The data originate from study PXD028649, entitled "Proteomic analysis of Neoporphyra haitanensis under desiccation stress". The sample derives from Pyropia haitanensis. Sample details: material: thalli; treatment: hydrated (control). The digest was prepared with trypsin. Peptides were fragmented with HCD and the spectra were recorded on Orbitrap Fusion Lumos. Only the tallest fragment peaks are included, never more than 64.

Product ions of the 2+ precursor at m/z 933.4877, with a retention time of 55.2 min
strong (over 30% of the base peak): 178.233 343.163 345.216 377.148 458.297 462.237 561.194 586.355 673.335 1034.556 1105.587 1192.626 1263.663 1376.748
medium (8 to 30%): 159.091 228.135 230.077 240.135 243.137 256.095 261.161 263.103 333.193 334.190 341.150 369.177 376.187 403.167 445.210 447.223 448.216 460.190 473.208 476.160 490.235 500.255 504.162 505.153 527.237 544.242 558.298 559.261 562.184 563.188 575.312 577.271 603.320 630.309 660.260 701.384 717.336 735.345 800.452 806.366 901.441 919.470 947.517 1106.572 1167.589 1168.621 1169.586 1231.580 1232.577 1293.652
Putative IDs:
1. LNDFLASASFVDGALPTK, very strong, 99%
PTMs: none; Molecular formula: C85H132N20O27; Matched intensity: 55%; Bond coverage: 13 of 17; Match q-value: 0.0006; Protein: Uncharacterized protein (I4F81_004105, A0ACC3BV07); Protein positions: 16-33; Precursor neutral mass: 1864.961 Da
Peak assignments:
* 345.216 = y3
* 458.297 = y4
* 586.355 = y6
* 701.384 = y7
* 800.452 = y8
* 947.517 = y9
* 1034.556 = y10
* 1105.587 = y11
* 1192.626 = y12
* 1263.663 = y13
* 1376.748 = y14
* 228.135 = b2
* 343.163 = b3
* 490.235 = b4
* 603.320 = b5
* 919.470 = b9
* 473.208 = b4-NH3
* 901.441 = b9-H2O
* 462.237 = a4
* 230.077 = internal-ND
* 261.161 = internal-FL
* 263.103 = internal-DF
* 376.187 = internal-DFL
* 377.148 = internal-NDF
* 447.223 = internal-DFLA